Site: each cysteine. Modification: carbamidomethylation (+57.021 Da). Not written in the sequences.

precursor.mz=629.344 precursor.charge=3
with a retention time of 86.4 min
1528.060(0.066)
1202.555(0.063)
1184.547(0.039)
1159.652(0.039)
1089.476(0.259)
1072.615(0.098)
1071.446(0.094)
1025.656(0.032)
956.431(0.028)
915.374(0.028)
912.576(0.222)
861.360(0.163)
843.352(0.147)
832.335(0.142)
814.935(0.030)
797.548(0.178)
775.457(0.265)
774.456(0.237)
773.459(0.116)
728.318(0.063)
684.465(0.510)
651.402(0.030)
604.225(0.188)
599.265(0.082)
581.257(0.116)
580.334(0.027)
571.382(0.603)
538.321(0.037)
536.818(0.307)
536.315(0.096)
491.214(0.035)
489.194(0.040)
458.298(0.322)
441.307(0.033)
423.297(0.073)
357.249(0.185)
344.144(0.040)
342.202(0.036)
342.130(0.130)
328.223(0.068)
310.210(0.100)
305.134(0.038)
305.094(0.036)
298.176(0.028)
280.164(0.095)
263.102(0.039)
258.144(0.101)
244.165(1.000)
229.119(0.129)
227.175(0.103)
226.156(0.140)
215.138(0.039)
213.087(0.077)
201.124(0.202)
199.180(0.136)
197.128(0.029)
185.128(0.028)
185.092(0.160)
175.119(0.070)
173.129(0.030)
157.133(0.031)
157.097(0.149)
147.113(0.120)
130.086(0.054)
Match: VGTPDEFDLDLLLTLPK
Certainty: 99%
Competing matches: none found
Modified residues: none; Chemical formula: C87H140N18O28; Theoretical neutral mass: 1885.0084 Da; Protein: Cyclic GMP-AMP synthase-like (PSYICH_LOCUS8690, A0A9P0CUJ5); Protein's organism: Psylliodes chrysocephalus
Matched peaks:
244.17: y2
571.38: y5
684.47: y6
458.30: y4
1089.48: b10
912.58: y8
201.12: internal-DL-CO
604.23: internal-PDEFD
357.25: y3
797.55: y7
861.36: b8
185.09: internal-PD-CO
157.10: b2
843.35: b8-H2O
226.16: y2-H2O
199.18: internal-LL-CO
342.13: internal-PDE
229.12: internal-DL
147.11: y1
581.26: b6-H2O
227.18: internal-LL
258.14: b3
310.21: internal-LLT-H2O
599.27: b6
213.09: internal-PD
328.22: internal-LLT
1202.56: b11
728.32: b7-H2O
130.09: y1-NH3
344.14: internal-DLD
489.19: internal-PDEF
263.10: internal-FD
215.14: internal-LT
1184.55: b11-H2O
342.20: internal-LDL
491.21: internal-FDLD
441.31: internal-LLLT
1025.66: y9
814.94: y14++
197.13: internal-LT-H2O
956.43: b9-H2O

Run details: The analysed material came from Psylliodes chrysocephalus. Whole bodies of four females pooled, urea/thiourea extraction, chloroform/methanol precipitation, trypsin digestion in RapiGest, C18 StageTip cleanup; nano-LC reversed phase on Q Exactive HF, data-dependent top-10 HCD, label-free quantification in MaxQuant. Sample details: material: whole body, adult females (pool of 4). The protein sample was treated with trypsin for digestion. For these spectra the fragmentation method was HCD.